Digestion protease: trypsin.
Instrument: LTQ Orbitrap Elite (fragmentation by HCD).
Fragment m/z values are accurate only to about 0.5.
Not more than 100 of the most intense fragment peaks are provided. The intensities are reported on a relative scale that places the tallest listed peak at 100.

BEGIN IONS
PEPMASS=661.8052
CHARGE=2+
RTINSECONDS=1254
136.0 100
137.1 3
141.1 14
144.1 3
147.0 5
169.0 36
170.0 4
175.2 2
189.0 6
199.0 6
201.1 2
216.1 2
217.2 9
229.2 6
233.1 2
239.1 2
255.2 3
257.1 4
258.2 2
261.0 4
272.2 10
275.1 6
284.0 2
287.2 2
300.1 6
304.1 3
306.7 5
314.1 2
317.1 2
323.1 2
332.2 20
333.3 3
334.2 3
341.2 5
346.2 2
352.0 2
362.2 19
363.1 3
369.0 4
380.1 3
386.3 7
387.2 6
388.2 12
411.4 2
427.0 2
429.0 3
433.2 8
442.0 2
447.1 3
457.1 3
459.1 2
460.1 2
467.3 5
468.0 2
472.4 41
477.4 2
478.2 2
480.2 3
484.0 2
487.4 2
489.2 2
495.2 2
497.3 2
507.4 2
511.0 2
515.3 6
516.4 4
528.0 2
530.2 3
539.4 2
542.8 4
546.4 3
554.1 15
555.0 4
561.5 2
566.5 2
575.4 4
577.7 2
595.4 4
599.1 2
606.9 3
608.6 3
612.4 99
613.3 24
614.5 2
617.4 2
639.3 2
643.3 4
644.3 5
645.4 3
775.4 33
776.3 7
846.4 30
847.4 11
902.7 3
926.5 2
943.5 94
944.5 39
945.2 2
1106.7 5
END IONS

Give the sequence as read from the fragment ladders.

The precursor m/z of 661.8052 at charge 2+ translates to a neutral mass of 1321.596 Da.

y ions: C-terminus first, starting mass water plus a proton (19.018):
y2 272.2: +253.2 = tentatively P + R, order unknown
y3 386.3: +114.1 = N
y4 515.3: +129.0 = E
y5 612.4: +97.1 = P
y6 775.4: +163.0 = Y
y7 846.4: +71.0 = A
y8 943.5: +97.1 = P
From the last y ion to the whole peptide (MH+): 379.1 = a gap of unknown composition

The b-ion series, read from the N-terminus, with a start of 1.007 (one proton):
b2 217.2: +216.2 = tentatively C + L/I, or D + T, or E + S, order unknown
b3 380.1: +162.9 = Y

Reading, N- to C-terminus: <gap 216.2>YPAYPEN<gap 253.2> (unresolved stretches are given as masses).

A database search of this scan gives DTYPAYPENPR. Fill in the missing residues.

DT weighs 216.075, for the gap of 216.2.
PR weighs 253.154, for the gap of 253.2.
Calculated mass 1321.594 Da; observed 1321.596 Da.

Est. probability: 99%
What each peak is:
Imm-Y: 136.0
b2-H2O: 199.0
b2: 217.2
y2-NH3: 255.2
y2: 272.2
y5(2+): 306.7
b3-H2O: 362.2
b3-H2O 13C: 363.1
b3: 380.1
y3: 386.3
y6(2+): 388.2
y8(2+): 472.4
y4-H2O: 497.3
y4: 515.3
b5-H2O: 530.2
y9(2+): 554.1
y5: 612.4
y5 13C: 613.3
y6: 775.4
y6 13C: 776.3
y7: 846.4
y7 13C: 847.4
y8-NH3: 926.5
y8: 943.5
y8 13C: 944.5